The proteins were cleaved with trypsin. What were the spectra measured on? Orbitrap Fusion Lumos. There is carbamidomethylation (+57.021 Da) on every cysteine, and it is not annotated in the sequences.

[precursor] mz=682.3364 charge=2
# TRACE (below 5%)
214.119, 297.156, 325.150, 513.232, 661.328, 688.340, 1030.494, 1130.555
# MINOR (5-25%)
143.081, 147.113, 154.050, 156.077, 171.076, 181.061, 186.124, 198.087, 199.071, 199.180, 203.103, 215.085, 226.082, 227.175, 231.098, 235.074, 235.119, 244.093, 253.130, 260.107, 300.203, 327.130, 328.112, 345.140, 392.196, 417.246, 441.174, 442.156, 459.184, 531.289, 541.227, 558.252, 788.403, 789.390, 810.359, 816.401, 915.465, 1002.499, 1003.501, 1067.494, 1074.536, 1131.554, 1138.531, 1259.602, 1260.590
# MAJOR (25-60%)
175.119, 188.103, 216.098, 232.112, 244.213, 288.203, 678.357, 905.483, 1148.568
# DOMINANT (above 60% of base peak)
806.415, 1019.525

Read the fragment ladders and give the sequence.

The precursor is at m/z 682.3364, its charge is 2+, and its neutral mass is 1362.658 Da.

y series, C-terminal residue first, counted from water plus a proton (19.018):
y1 175.119: +156.101 = R
y2 288.203: +113.084 = L/I
y3 417.246: +129.043 = E
y4 531.289: +114.043 = N
y5 678.357: +147.068 = F
y6 806.415: +128.058 = Q
y7 905.483: +99.068 = V
y8 1019.525: +114.042 = N
y9 1148.568: +129.043 = E
Remaining mass between the last y ion and MH+: 215.10 = a gap (could be N + T, or Q + S, in either order)

Reading the b ions from the N-terminus, with a proton (1.007) as the start:
b2 216.098: +215.091 = a gap (could be N + T, or Q + S, in either order)
b3 345.140: +129.042 = E
b4 459.184: +114.044 = N
b5 558.252: +99.068 = V

Result: <215.091>ENVQFNELR, incomplete where a mass is shown. L is written for L/I.

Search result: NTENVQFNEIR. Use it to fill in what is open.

215.091 Da is NT, whose residues add up to 215.091.
Total: 1362.653 Da calculated, 1362.658 Da from the precursor.

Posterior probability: 99%
Peak labels:
y6 806.415
y8 1019.525
y5 678.357
y9 1148.568
b2 216.098
y7 905.483
a2 188.103
y1 175.119
y2 288.203
b2-H2O 198.087
y4 531.289
y6-NH3 789.390
b3-H2O 327.130
b3 345.140
int EN 244.093
b4 459.184
y6-H2O 788.403
b2-NH3 199.071
int NV-CO 186.124
b5 558.252
b4-NH3 442.156
int TE 231.098
y8-NH3 13C 1003.501
y8-NH3 1002.499
b4-H2O 441.174
y3 417.246
b5-NH3 541.227
int EN-H2O 226.082
int TE-CO 203.103
b3-NH3 328.112
int NV 214.119
y5-NH3 661.328
y9-H2O 1130.555